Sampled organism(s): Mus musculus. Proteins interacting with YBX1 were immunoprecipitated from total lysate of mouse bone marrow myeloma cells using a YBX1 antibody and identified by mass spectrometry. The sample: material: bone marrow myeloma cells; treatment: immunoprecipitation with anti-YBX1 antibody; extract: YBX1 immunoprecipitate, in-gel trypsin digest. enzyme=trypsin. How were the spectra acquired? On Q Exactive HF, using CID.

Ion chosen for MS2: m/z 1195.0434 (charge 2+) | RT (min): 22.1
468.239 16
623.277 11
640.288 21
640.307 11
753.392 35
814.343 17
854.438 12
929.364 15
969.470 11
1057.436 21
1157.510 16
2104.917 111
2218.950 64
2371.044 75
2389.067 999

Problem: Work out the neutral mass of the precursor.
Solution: That works out to 2388.072 Da: (m/z − 1.00728) × 2.

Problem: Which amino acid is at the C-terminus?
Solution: That is lysine (K).

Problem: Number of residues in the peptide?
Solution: Length: 22 residues.

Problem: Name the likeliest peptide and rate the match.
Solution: VANPSGNLTDTYVQDC[+71.0371]GDGTYK, probability 85%

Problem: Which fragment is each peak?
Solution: 468.239 y4 | 623.277 b7-NH3 | 640.288 y6 | 640.307 b7 | 753.392 b8 | 814.343 y7 | 854.438 b9 | 929.364 y8 | 969.470 b10 | 1057.436 y9 | 2104.917 y19 | 2218.950 y20 | 2389.067 prec